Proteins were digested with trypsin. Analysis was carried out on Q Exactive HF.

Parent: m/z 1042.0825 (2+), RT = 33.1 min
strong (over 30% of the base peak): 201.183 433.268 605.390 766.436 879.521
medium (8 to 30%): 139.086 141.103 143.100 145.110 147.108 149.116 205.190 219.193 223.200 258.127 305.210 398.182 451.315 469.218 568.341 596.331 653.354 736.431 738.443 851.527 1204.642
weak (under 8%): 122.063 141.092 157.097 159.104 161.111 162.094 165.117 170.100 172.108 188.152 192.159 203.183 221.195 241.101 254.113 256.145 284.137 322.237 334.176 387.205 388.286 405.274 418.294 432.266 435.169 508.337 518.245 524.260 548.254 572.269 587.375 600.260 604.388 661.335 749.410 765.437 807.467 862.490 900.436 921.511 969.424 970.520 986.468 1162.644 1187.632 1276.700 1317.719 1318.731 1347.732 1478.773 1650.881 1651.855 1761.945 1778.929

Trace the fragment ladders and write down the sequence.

The precursor has m/z 1042.0825 and charge 2+, which gives a neutral mass of 2082.150 Da.

We read the y series from the C-terminus, starting from water plus a proton (19.018):
y1 451.315: +432.297 = K(+304.21)
y2 508.337: +57.022 = G
y3 605.390: +97.053 = P
y4 736.431: +131.041 = M
y5 807.467: +71.036 = A
y6 921.511: +114.044 = N
y8 1204.642: +283.131 = a gap, perhaps P + W
y9 1317.719: +113.077 = L/I
y 1650.881: +333.162 = a gap, perhaps F + W
From: last y ion; to: whole peptide (MH+); difference: 432.28 = Q with the terminal +304.21

b ladder, starting at 1.007 for a proton, read from the N-terminus:
b1 433.268: +432.261 = Q with the terminal +304.21
b2 596.331: +163.063 = Y
b3 653.354: +57.023 = G
b4 766.436: +113.082 = L/I
b5 879.521: +113.085 = L/I
b7 1162.644: +283.123 = a gap, perhaps P + W
b8 1276.700: +114.056 = N
b9 1347.732: +71.032 = A
b10 1478.773: +131.041 = M
Gap between the last b ion and the whole peptide (MH+, less water): 586.37 = a gap that this step does not resolve

Sequence with mass gaps: (itraq8)-QYGLL[gap 283.123]NAMPGK(itraq8). L is written for L/I.

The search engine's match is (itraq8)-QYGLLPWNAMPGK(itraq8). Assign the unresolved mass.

Gap 283.123 -> PW (283.132)
Calculated mass 2082.155 Da; observed 2082.150 Da.

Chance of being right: 0.99
Annotation: int(PW-CO) 256.145, int(PW) 284.137, cleaved tag 305.210, int(YGL) 334.176, int(PWN) 398.182, a1 405.274, b1 433.268, y1 451.315, int(PWNA) 469.218, y2 508.337, a2 568.341, y3-H2O 587.375, b2 596.331, int(PWNAM) 600.260, y3 605.390, b3 653.354, y4 736.431, a4 738.443, b4-NH3 749.410, b4 766.436, y5 807.467, a5 851.527, b5-NH3 862.490, b5 879.521, y6 921.511, b7 1162.644, y8 1204.642, b8 1276.700, y9 1317.719, y9 isotope 1318.731, b9 1347.732, b10 1478.773, y12 1650.881